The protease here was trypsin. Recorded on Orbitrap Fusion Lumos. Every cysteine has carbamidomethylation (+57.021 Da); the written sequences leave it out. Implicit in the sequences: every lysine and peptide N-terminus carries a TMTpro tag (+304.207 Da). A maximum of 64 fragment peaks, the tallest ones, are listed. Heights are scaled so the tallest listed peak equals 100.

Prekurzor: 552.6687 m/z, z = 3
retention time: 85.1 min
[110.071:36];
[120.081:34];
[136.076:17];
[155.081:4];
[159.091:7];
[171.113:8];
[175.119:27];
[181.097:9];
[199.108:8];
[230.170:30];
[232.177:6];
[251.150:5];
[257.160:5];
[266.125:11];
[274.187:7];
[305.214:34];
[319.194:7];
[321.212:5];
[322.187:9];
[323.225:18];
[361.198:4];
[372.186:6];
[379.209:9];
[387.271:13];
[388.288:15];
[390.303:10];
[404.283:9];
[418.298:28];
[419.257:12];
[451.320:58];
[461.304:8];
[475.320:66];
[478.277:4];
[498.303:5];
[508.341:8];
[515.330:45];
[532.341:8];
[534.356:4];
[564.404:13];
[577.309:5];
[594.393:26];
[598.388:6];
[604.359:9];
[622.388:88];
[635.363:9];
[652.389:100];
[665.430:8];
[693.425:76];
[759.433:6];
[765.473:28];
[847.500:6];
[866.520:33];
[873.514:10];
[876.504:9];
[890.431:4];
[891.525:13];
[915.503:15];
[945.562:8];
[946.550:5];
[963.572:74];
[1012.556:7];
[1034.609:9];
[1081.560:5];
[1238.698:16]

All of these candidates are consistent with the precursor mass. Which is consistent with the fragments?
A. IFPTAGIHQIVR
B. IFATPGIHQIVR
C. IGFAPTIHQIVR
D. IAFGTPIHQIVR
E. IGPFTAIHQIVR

C, peptide IGFAPTIHQIVR. Count the b and y ions that match: 10 for A, 10 for B, 16 for C, 12 for D and 11 for E.

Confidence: very strong, 99%
Assigned peaks: immonium H at 110.071 | immonium F at 120.081 | int PT-CO at 171.113 | y1 at 175.119 | int PT-H2O at 181.097 | int PT at 199.108 | int IH at 251.150 | y2-NH3 at 257.160 | int HQ at 266.125 | y2 at 274.187 | cleaved tag at 305.214 | int IHQ at 379.209 | y3 at 387.271 | a1 at 390.303 | b1 at 418.298 | b2 at 475.320 | int HQIV at 478.277 | y4-NH3 at 498.303 | y4 at 515.330 | int PTIHQ at 577.309 | a3 at 594.393 | b3 at 622.388 | b9(2+) at 635.363 | y5 at 652.389 | a4 at 665.430 | b4 at 693.425 | y6 at 765.473 | y7 at 866.520 | b6-H2O at 873.514 | b6 at 891.525 | y8-H2O at 945.562 | y8-NH3 at 946.550 | y8 at 963.572 | y9 at 1034.609 | y11 at 1238.698